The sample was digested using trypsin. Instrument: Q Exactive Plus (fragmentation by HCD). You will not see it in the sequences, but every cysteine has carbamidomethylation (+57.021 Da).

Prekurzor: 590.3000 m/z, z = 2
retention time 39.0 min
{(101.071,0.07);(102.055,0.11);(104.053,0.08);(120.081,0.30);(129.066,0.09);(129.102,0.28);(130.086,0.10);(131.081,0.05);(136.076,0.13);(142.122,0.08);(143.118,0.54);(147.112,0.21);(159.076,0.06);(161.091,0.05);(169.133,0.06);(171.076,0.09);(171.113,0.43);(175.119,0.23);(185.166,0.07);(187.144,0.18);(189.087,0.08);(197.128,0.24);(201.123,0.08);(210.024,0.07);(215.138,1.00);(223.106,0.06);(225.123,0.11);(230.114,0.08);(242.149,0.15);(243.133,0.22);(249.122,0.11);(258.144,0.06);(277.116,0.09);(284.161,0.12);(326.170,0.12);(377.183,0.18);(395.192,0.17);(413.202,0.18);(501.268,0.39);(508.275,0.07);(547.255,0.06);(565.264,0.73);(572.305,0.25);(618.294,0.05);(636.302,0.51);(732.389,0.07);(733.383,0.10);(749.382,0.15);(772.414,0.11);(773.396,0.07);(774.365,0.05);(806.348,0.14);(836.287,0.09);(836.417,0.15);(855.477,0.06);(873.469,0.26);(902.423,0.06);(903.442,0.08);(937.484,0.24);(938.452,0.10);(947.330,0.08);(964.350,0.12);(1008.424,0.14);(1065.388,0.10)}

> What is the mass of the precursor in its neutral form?
It is 1178.585 Da, since (m/z − 1.00728) × 2 gives that value.

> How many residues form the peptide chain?
11 residues in total.

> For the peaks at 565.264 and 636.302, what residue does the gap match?
It works out to 71.038, which fits alanine (A) (residue mass 71.037).

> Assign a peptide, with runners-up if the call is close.
- EITSLAPSSM[Oxidation]K (99%)

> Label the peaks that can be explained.
| m/z | ion |
|---|---|
| 215.138 | a2 |
| 565.264 | y5 |
| 636.302 | y6 |
| 501.268 | y5-CH4SO |
| 129.102 | y1-H2O |
| 873.469 | y9-CH4SO |
| 572.305 | y6-CH4SO |
| 243.133 | b2 |
| 147.112 | y1 |
| 413.202 | b4-H2O |
| 836.417 | y8 |
| 749.382 | y7 |
| 326.170 | b3-H2O |
| 225.123 | b2-H2O |
| 102.055 | a1 |
| 772.414 | y8-CH4SO |
| 130.086 | y1-NH3 |
| 104.053 | imm(M) |
| 547.255 | y5-H2O |
| 618.294 | y6-H2O |

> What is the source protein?
Actin (AXG93_763s1220, A0A176WPP5), residues 396 to 406; it is shared, with other genes numbering 1.

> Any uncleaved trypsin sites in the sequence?
Count: 0.

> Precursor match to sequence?
With a calculated m/z of 590.2999, the error comes to +0.1 ppm.

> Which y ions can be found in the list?
y1, y5, y6, y7 and y8.